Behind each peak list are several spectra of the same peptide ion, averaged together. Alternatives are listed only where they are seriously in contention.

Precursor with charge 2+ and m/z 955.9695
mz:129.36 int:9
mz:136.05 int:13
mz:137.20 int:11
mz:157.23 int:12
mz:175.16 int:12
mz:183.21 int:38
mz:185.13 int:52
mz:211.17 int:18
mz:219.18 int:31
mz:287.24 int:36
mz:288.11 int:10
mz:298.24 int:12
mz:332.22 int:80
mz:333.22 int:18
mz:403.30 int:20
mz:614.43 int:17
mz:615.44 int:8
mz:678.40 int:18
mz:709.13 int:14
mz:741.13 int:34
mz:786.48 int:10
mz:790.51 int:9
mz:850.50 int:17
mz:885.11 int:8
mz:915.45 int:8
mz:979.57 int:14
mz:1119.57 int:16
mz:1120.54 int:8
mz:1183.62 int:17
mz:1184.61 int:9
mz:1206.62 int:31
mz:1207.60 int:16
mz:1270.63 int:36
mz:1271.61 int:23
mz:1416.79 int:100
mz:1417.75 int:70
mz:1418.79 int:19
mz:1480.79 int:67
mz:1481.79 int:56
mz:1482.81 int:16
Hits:
* IAFVPISGFEGDNM(+15.99)IER: confident, 99%
Stretches of unproven order: I1-A2, P5-I6, G8-F9, G11-D12, N13-E16
Explained peaks:
157.23 a2 or y1-H2O
175.16 y1
185.13 b2
287.24 y2-NH3
332.22 b3
403.30 a4
678.40 y5
741.13 y13^2+
790.51 y14^2+
850.50 y7
915.45 b9-NH3
979.57 y8
1183.62 y10
1184.61 y10 isotope
1270.63 y11
1271.61 y11 isotope
1480.79 y13
1481.79 y13 isotope

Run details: Taxon: Zea mays. Fragmentation by HCD. MS2 resolution: low (0.5 m/z tolerance).